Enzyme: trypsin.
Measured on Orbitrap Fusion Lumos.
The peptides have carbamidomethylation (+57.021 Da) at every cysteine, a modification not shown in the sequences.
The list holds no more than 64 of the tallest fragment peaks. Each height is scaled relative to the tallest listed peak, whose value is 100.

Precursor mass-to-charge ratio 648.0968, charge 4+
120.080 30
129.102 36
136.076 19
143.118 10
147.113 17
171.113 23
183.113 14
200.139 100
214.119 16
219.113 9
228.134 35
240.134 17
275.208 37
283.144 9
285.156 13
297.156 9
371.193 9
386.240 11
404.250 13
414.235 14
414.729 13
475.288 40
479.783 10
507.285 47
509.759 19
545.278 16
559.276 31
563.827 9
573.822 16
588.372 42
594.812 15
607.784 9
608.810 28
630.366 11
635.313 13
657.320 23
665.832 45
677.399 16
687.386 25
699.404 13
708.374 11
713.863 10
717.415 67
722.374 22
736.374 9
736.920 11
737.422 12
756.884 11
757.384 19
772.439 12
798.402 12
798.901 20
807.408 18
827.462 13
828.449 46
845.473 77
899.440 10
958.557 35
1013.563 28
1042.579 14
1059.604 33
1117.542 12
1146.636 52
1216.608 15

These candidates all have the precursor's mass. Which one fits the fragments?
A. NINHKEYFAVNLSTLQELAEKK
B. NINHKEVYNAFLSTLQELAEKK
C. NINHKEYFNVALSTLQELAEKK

NINHKEYFAVNLSTLQELAEKK (A). b and y ion matches: 25 for A, 17 for B and 19 for C.

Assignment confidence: firm, 99%
Peak assignments: a2 = 200.139 | y7 = 845.473 | y6 = 717.415 | y10 = 1146.636 | y7-NH3 = 828.449 | b11(2+) = 665.832 | y5 = 588.372 | y4 = 475.288 | y2 = 275.208 | y1-H2O = 129.102 | b2 = 228.134 | y8 = 958.557 | y9 = 1059.604 | b9(2+) = 559.276 | imm F = 120.080 | b10(2+) = 608.810 | y12(2+) = 687.386 | b11-NH3(2+) = 657.320 | int AV = 171.113 | b12(2+) = 722.374 | imm Y = 136.076 | b13-H2O(2+) iso1 = 757.384 | b14-H2O(2+) = 807.408 | y1 = 147.113 | int VN = 214.119 | y10(2+) = 573.822 | b10 = 1216.608 | y9-NH3 = 1042.579 | y7-H2O(2+) = 414.235 | y3 = 404.250 | int AVN = 285.156 | y7-NH3(2+) = 414.729 | y7-H2O = 827.462 | y6-H2O = 699.404 | y13(2+) iso1 = 737.422 | y14(2+) = 772.439 | b9 = 1117.542 | b13-H2O(2+) = 756.884 | y13(2+) = 736.920 | y11(2+) = 630.366 | y3-H2O = 386.240 | b7 = 899.440 | b12-NH3(2+) = 713.863 | y8(2+) = 479.783 | int AV-CO = 143.118 | int LQE = 371.193 | b6 = 736.374 | int FA = 219.113